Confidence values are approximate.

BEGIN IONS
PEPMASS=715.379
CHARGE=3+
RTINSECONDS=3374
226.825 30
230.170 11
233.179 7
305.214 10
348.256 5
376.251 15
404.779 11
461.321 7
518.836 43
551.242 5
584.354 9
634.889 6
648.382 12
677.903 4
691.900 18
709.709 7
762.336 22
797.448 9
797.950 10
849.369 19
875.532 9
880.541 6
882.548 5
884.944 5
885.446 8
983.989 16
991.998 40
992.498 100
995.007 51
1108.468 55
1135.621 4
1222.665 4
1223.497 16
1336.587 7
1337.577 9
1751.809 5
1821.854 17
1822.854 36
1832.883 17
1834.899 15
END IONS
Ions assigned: y4 = 551.242, y6 +PN = 762.336, y7 +S = 849.369, y9 +MQ = 1108.468, y10 +D = 1223.497, y11 +I = 1336.587, y12^2+ +K[+304.2071] = 884.944, b1 +[+304.2071]-A = 376.251, b2^2+ +K[+304.2071] = 404.779, b3^2+ +I = 461.321, b4^2+ +D = 518.836, b5^2+ +M = 584.354, b6^2+ +Q = 648.382, b7^2+ +S = 691.900, b9^2+ +PN = 797.448, a1 = 348.256, parent-NH3^3+ = 709.709, intact tag = 305.214, b9^2+ M+1 = 797.950, y12^2+ M+1 = 885.446
Top candidate: [+304.2071]-AK[+304.2071]IDMQSPNMNMR [very strong, 99%]
Mods: a TMTpro tag on the N-terminus and a TMTpro tag on K2 | Formula: C77[13C]14H156N22[15N]4O26S3 | Bond coverage: 8 of 12 | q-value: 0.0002 | Neutral mass: 2143.115 Da

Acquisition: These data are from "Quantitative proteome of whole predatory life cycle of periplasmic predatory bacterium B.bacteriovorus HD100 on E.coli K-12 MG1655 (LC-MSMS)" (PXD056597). The sample was sourced from Bdellovibrio bacteriovorus HD100. Experimental condition: strain: HD100 and K-12 MG1655; material: cell pellet; genotype: wild type; medium: Ca/HEPES buffer. Peptides were produced with trypsin as the protease. The measurements were made on Orbitrap Fusion Lumos.